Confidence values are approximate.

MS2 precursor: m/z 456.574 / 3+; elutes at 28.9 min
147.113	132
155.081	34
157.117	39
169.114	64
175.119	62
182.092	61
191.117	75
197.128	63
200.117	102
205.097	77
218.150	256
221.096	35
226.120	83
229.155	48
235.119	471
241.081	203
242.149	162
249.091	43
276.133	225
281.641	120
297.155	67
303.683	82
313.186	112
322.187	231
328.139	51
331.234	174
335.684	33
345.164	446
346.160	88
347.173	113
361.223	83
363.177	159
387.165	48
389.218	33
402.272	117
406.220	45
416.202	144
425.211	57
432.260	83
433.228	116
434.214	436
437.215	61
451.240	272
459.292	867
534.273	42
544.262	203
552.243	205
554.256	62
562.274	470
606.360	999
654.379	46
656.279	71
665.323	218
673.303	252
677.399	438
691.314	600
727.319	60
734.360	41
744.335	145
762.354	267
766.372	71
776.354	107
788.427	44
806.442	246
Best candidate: HPQAQEAFGALAK
Probability correct: 99%
Modifications: none; Formula: C61H94N18O18; Explained intensity: 76%; Bonds covered: 11 of 12; Protein: Chaperone DnaJ-domain superfamily protein (At5g22080, Q9C580); Location: 72-84; Observed mass: 1366.700 Da; Residues the ladder does not order: H1-P2
Explained peaks:
147.113  y1
218.150  y2
331.234  y3
402.272  y4
459.292  y5
606.360  y6
303.683  y6^2+
677.399  y7
806.442  y8
235.119  b2
363.177  b3
182.092  b3^2+
434.214  b4
562.274  b5
281.641  b5^2+
691.314  b6
346.160  b6^2+
762.354  b7
788.427  y8-18
345.164  b3-18
416.202  b4-18
544.262  b5-18
673.303  b6-18
744.335  b7-18
406.220  a4
734.360  a7
205.097  int. FG
226.120  int. PQ
242.149  int. GAL
276.133  int. AFG
297.155  int. PQA
313.186  int. GALA
347.173  int. AFGA
389.218  int. FGAL
425.211  int. PQAQ
554.256  int. PQAQE

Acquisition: The material is from Arabidopsis thaliana. Conditions of this sample: material: cell suspension culture; extract: GSrhino affinity purification, on-bead digest. The digest was prepared with trypsin. The instrument in this experiment was Q Exactive.